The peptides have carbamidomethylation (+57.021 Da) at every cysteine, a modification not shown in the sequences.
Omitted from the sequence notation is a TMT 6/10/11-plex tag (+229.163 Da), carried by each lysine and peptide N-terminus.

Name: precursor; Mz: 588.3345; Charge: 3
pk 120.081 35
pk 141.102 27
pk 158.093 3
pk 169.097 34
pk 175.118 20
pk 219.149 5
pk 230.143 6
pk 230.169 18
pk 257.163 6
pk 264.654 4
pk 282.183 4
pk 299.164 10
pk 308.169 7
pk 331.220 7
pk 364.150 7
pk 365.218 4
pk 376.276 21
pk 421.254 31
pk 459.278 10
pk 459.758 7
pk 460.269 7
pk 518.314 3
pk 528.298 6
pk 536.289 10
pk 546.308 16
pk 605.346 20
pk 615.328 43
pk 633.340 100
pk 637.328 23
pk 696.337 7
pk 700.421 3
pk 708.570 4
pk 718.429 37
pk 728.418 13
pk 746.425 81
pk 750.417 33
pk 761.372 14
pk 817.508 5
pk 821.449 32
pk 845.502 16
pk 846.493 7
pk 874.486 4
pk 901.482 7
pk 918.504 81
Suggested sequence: TQSSLVPALTDFVR
Assignment confidence: 99%
Molecular formula: C76[13C]4H132N19[15N]O24 | Calculated monoisotopic mass: 1761.9828 Da | Precursor mass error: -0.6 ppm | Protein match: Protein CutA (CUTA, O60888) | Protein positions: 125-138 | Neutral mass: 1761.982 Da | Residues whose order the peaks leave open: F12-V13
Fragment assignments: 633.340 b4, 918.504 y8, 746.425 b5, 615.328 b4-H2O, 718.429 a5, 120.081 imm(F), 169.097 int(PA), 750.417 y6, 821.449 y7, 421.254 y3, 141.102 int(PA-CO), 637.328 y5, 605.346 a4, 175.118 y1, 230.169 intact tag, 546.308 b3, 845.502 b6, 728.418 b5-H2O, 459.278 b2, 536.289 y4, 901.482 y8-NH3, 459.758 y8^2+, 331.220 b1, 364.150 int(TDF), 528.298 b3-H2O, 257.163 y2-NH3, 282.183 int(PAL), 158.093 y1-NH3, 518.314 a3

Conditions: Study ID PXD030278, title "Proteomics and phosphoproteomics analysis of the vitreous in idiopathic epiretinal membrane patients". Source organism: Homo sapiens. Sample details: material: vitreous humor. Protein digestion was performed with trypsin. These are HCD spectra acquired on Orbitrap Exploris 480.